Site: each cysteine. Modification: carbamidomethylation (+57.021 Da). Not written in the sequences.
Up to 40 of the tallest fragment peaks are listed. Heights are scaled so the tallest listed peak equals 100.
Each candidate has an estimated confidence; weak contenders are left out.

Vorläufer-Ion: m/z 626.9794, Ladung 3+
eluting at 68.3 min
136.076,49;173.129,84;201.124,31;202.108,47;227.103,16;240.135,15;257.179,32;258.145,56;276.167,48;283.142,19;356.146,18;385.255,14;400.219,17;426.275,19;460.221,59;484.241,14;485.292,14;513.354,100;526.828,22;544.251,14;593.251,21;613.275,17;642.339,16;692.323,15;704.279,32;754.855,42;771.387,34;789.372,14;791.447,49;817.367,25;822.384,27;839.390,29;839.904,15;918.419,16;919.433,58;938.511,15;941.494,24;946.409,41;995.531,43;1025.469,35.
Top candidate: SIGLPEEKWFVSDDTR (confidence 99%)
Modifications: none; Molecular formula: C84H127N21O28; Mass error: +0.2 ppm; Share of listed intensity explained: 34%; Cleavages seen: 8 of 15; Organism: Ectocarpus siliculosus; Measured neutral mass: 1877.916 Da; Order not fixed by the main ion series: S1-I2, P5-K8, S12-D14, T15-R16
Ion assignments: 173.129 a2, 201.124 b2, 240.135 b3-H2O, 258.145 b3, 276.167 y2, 356.146 int(PEE), 484.241 int(PEEK), 593.251 y5, 692.323 y6, 754.855 y12 2+, 839.390 y7, 839.904 y14 2+, 1025.469 y8
Another precursor seems to contribute: DGKVLEELGFYDPIRK [z=3] - 400.219 b4, 513.354 y4, 771.387 b7, 791.447 y6, 938.511 y7, 941.494 b9, 995.531 y8

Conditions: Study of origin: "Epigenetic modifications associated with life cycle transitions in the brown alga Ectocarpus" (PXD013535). The sample was prepared from Ectocarpus siliculosus. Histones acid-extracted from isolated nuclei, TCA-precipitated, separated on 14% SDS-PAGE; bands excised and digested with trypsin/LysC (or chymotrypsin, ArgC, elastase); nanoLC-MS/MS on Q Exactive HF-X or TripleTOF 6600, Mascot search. Recorded for this sample: strain: Ec32; material: histones from isolated nuclei; extract: acid-extracted histones, SDS-PAGE gel band, protease digest. Protease for the digest: trypsin. MS2 spectra: HCD, acquired on Q Exactive HF-X.